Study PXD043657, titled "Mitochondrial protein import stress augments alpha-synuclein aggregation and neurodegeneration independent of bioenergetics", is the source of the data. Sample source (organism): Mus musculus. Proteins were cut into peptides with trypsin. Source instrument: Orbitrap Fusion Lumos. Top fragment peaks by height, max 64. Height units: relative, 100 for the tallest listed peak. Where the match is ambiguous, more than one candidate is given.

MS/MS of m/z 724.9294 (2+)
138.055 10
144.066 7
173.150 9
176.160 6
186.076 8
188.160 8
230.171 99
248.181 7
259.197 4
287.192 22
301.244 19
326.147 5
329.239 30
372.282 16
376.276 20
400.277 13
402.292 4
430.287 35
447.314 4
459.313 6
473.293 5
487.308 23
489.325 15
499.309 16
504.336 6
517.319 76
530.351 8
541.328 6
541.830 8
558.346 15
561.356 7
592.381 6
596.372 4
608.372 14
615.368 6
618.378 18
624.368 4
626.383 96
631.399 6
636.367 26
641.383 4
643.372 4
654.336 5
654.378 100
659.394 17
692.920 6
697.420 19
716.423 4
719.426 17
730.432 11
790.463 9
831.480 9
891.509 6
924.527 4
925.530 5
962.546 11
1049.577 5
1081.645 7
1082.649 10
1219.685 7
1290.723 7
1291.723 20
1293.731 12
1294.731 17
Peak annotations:
- y1, 376.276
- y2, 504.336
- y3, 561.356
- y4, 618.378
- y5, 719.426
- y6, 790.463
- y7, 891.509
- y8, 962.546
- y9, 1049.577
- b1, 287.192
- b2, 400.277
- b3, 487.308
- b4, 558.346
- b5, 659.394
- b6, 730.432
- b7, 831.480
- b5-H2O, 641.383
- a1, 259.197
- a2, 372.282
- a3, 459.313
- a4, 530.351
- a5, 631.399
- cleaved tag, 230.171
Best match: (tmt)-GLSATATGGQK(tmt)
Match confidence: leaning, 75%
Precursor neutral mass: 1447.844 Da